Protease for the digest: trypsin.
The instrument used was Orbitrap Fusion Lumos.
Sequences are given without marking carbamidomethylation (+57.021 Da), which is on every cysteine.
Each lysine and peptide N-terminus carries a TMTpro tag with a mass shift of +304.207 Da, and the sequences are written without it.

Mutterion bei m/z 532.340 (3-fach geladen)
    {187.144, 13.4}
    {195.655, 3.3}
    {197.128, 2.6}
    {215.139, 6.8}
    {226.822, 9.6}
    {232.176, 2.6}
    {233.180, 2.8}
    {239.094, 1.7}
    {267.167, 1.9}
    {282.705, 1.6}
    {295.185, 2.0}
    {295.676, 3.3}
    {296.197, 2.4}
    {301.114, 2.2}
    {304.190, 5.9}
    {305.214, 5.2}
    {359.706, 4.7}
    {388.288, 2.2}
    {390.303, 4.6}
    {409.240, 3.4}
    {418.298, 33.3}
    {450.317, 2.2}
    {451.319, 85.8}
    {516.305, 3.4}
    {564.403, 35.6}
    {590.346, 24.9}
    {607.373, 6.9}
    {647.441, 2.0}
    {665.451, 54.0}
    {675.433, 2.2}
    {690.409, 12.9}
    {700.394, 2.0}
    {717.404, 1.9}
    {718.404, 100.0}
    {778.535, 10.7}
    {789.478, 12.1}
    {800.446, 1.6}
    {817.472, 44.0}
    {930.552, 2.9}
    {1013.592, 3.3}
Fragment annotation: 451.319 = y1 +K; 564.403 = y2 +I; 282.705 = y2^2+; 665.451 = y3 +T; 778.535 = y4 +I; 418.298 = b1 +I; 590.346 = b3 +N(+0.98)G; 718.404 = b4 +Q; 817.472 = b5 +V; 930.552 = b6 +I; 647.441 = y3-H2O; 700.394 = b4-H2O; 800.446 = b5-NH3; 1013.592 = b7-H2O; 390.303 = a1; 690.409 = a4; 789.478 = a5; 187.144 = int IT-CO; 197.128 = int IT-H2O; 215.139 = int IT; 301.114 = int N(+0.98)GQ; 305.214 = whole tag
Best match: IN(+0.98)GQVITIK (confident, 98%)
Matched intensity: 88%
Cleavages seen: 7 of 8